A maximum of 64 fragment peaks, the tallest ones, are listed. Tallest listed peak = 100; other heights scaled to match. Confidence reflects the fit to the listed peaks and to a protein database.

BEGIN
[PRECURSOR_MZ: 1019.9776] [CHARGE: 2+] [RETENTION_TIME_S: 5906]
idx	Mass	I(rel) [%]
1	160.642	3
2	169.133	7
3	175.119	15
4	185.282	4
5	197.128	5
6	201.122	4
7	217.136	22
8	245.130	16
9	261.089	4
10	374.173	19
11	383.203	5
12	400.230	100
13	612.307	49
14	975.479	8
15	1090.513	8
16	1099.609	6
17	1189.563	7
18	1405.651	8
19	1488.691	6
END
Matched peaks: y1 at 175.119, y3 at 400.230, y5 at 612.307, y8 at 975.479, y9 at 1090.513, y12 at 1405.651, b2 at 245.130, b3 at 374.173, y3-NH3 at 383.203, y13-CH4SO at 1488.691, a2 at 217.136, TV internal at 201.122, ME internal at 261.089
Peptide call: IMELM(+15.99)DTVDSYIPDPQR
P(correct): 0.99
Precursor neutral mass: 2037.941 Da | Order not shown by the fragments: I1-M2, L4-M5, D6-V8, S10-I12, P13-D14, P15-Q16

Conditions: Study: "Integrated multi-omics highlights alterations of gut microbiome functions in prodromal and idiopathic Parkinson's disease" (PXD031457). Experimental condition: organism: human gut metagenome; material: feces. Digestion of the proteins employed trypsin. Run on Q Exactive HF.